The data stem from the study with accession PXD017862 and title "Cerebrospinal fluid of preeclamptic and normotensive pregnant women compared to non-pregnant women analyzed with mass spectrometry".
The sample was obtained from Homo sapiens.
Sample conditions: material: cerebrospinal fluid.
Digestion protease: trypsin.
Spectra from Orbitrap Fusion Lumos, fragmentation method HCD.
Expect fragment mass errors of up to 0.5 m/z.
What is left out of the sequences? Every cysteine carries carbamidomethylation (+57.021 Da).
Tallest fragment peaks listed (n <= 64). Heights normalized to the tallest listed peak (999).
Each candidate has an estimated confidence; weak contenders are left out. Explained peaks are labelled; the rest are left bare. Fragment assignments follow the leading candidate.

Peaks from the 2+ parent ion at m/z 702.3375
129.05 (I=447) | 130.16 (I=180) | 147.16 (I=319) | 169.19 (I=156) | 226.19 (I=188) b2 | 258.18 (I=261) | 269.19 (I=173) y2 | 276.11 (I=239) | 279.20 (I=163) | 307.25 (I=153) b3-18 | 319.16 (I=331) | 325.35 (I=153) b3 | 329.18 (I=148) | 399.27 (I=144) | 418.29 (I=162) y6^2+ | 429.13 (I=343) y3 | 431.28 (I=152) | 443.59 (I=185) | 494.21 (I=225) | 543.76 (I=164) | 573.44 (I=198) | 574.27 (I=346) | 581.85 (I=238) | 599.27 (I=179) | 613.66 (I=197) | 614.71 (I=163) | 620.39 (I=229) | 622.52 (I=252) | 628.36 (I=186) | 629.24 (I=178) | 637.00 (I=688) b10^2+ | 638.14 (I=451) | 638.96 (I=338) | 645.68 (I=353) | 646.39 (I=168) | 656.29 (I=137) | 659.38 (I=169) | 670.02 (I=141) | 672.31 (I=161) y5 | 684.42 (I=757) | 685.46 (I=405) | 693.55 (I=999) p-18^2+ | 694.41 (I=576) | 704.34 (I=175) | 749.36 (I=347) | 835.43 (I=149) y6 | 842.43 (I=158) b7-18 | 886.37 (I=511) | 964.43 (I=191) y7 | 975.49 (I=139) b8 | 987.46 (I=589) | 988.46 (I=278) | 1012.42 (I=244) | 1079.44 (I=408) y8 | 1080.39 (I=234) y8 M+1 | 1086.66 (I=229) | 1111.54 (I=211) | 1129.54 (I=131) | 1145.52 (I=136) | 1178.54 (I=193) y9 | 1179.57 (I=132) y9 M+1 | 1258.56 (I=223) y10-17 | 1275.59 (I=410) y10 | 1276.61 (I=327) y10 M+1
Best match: KPVDEYKDCHL
Estimated probability: 0.99
Modified residues: only the fixed ones
Calculated mass: 1402.6551 Da
Error: +3.8 ppm
Bonds covered: 9 of 10
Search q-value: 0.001
Specificity: one end was not made by the enzyme